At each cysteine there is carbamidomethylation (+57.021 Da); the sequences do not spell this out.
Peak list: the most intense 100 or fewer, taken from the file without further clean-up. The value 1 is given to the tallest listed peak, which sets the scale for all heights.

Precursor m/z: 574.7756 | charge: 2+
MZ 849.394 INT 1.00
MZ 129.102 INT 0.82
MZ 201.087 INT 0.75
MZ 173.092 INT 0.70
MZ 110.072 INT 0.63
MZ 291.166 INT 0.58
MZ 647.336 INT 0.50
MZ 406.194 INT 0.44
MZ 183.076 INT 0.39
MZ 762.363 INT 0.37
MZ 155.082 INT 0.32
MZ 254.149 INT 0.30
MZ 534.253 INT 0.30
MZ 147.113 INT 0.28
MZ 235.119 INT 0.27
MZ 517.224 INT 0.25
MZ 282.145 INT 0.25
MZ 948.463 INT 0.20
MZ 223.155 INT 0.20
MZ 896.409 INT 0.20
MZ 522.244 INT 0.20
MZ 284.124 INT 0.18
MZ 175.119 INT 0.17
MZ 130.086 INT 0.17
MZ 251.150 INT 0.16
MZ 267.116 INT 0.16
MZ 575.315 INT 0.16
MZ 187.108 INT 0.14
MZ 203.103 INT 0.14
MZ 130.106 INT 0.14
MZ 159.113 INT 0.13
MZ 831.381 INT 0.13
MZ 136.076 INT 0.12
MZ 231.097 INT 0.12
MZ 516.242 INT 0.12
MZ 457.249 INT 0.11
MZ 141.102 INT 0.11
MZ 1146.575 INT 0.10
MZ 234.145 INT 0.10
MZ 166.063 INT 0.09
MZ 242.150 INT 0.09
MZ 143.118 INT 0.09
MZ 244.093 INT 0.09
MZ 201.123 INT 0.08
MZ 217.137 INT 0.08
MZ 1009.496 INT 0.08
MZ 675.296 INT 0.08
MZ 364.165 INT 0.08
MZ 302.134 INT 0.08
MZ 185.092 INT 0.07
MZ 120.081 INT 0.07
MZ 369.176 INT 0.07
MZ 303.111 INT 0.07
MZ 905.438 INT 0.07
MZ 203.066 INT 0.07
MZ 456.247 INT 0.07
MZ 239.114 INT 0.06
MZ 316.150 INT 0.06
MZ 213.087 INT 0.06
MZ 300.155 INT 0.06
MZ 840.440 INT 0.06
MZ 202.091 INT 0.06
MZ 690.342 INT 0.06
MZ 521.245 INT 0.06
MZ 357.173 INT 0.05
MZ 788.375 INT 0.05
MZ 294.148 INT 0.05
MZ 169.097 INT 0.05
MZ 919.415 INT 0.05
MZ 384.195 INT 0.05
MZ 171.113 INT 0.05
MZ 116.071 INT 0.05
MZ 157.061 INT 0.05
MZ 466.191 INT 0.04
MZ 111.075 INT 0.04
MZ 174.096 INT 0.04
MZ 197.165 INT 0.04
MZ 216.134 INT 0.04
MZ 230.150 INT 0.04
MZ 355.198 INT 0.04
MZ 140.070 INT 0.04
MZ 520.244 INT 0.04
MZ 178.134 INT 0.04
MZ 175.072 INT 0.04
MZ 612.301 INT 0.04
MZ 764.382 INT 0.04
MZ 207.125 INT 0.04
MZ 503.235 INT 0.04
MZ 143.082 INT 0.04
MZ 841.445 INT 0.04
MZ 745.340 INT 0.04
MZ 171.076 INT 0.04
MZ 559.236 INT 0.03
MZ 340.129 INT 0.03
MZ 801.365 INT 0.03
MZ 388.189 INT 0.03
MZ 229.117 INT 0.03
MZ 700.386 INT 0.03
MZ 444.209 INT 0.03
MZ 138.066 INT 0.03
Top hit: EAVSDIQDGSK
Chance of being right: 0.99
Mods: none; Mass error: +0.8 ppm; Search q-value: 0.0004; Measured neutral mass: 1147.537 Da
Peak labels: 147.113 is y1; 234.145 is y2; 291.166 is y3; 406.194 is y4; 534.253 is y5; 647.336 is y6; 762.363 is y7; 849.394 is y8; 948.463 is y9; 201.087 is b2; 300.155 is b3; 129.102 is y1-H2O; 130.086 is y1-NH3; 216.134 is y2-H2O; 516.242 is y5-H2O; 517.224 is y5-NH3; 745.340 is y7-NH3; 831.381 is y8-H2O; 183.076 is b2-H2O; 282.145 is b3-H2O; 369.176 is b4-H2O; 173.092 is a2; 143.118 is int. AV-CO; 159.113 is int. VS-CO; 169.097 is int. VS-H2O; 171.113 is int. AV; 175.072 is int. SD-CO; 187.108 is int. VS; 201.123 is int. DI-CO; 203.066 is int. SD; 229.117 is int. DI; 242.150 is int. IQ; 244.093 is int. QD; 284.124 is int. VSD-H2O; 302.134 is int. VSD; 316.150 is int. SDI; 444.209 is int. SDIQ; 130.106 is y1-H2O iso1; 174.096 is a2 iso1; 202.091 is b2 iso1

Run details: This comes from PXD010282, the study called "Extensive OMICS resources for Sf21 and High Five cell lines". Organisms in this study: Spodoptera frugiperda and Trichoplusia ni. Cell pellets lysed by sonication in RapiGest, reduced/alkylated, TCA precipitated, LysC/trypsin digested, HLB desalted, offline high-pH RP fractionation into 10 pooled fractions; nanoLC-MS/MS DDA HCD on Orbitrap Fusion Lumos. Sample details: strain: Sf21; material: cells; extract: tryptic peptides, high pH reversed-phase prefractionated; method: MaxQuant Andromeda peak list, HCD FTMS. Cleaved with trypsin. Where isotope peaks gave a fragment's charge, it was converted to its singly charged m/z.